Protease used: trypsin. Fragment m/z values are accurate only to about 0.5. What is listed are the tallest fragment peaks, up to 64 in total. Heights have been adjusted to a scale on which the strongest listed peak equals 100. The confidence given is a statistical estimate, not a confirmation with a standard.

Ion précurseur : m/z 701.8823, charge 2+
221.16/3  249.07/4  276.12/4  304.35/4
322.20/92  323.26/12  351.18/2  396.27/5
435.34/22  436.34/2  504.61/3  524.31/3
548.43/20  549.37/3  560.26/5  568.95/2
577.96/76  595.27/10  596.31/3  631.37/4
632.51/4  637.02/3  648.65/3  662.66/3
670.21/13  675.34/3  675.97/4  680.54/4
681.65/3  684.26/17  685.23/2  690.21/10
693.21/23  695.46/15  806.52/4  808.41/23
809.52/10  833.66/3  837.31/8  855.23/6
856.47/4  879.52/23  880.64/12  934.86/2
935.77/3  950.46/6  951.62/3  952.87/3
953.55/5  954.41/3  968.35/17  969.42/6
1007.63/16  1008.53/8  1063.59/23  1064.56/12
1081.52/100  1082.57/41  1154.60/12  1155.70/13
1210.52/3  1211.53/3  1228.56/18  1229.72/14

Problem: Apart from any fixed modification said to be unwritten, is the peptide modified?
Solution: Yes, this peptide carries oxidation on M7.

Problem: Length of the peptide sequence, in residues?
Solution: 11 amino acid residues.

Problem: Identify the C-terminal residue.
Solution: R (arginine).

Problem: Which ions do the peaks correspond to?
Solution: {"y2": 322.20, "y3": 435.34, "y4": 548.43, "y5": 695.46, "y6": 808.41, "y7": 879.52, "y8": 1007.63, "y9": 1154.60, "y9++": 577.96, "b2": 249.07, "b3": 396.27, "b4": 524.31, "b5": 595.27, "b7": 855.23, "b8": 968.35, "b9": 1081.52, "b10": 1228.56, "b6-H2O": 690.21, "b7-H2O": 837.31, "b8-H2O": 950.46, "b9-H2O": 1063.59, "b10-H2O": 1210.52, "a2": 221.16, "precursor-H2O++": 693.21, "y3 isotope": 436.34, "y4 isotope": 549.37, "b5 isotope": 596.31, "y6 isotope": 809.52, "y7 isotope": 880.64, "b8-H2O isotope": 951.62, "b8 isotope": 969.42, "y8 isotope": 1008.53, "b9 isotope": 1082.57, "b10 isotope": 1229.72}

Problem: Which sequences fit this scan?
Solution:
1. TFFQALM[Oxidation]LLFR: very strong